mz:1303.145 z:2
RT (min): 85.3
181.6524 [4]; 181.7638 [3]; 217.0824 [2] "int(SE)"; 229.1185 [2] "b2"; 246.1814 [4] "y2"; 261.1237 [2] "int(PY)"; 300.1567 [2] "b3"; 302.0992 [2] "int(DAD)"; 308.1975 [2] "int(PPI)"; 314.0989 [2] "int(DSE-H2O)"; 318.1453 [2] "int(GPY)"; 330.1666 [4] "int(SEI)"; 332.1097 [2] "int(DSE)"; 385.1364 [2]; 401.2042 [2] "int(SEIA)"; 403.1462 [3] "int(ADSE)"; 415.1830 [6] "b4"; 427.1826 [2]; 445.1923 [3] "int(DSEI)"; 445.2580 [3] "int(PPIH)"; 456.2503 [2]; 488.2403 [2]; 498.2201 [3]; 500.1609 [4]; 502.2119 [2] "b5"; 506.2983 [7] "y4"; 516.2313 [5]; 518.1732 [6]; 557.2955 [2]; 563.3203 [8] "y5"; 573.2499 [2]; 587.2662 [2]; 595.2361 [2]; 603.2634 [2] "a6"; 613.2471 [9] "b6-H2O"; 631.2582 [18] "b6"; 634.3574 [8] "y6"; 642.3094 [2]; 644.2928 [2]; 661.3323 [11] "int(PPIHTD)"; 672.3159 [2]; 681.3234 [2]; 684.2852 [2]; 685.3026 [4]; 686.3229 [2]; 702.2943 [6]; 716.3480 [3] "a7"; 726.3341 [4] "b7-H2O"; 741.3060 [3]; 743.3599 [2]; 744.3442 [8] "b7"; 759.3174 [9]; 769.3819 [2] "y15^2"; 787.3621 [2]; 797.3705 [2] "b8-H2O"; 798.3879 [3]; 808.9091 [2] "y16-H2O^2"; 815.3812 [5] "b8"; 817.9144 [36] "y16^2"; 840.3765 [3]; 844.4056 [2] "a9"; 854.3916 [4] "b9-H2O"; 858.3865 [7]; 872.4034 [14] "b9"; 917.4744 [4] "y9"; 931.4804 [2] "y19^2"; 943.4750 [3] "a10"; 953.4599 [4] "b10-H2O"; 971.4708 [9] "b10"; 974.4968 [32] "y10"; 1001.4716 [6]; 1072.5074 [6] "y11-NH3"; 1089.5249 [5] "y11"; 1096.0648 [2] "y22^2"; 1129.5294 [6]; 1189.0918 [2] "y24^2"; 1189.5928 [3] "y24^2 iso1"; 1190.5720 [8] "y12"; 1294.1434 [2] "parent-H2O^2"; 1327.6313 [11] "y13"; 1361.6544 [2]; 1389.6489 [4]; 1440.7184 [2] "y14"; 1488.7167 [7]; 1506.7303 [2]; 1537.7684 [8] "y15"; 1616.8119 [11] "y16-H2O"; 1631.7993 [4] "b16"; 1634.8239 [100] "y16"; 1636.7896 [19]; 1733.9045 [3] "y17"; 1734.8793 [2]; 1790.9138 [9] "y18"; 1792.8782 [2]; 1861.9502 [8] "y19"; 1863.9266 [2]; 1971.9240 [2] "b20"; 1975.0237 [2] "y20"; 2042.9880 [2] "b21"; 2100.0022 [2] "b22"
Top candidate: LDADSEIAGVPPIHTDGPGEAGPYVK (confidence 99%)
Modified residues: none
Theoretical neutral mass: 2604.2708 Da
Explained intensity: 75%

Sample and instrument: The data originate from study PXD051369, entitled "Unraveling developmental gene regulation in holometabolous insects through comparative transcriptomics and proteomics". Source species: Bombyx mori. Sample conditions: material: whole animal; time: pupa, day 3 post-pupation; stage: pupa. The peptides result from digestion with trypsin. MS2 spectra: HCD, acquired on Orbitrap Exploris 480.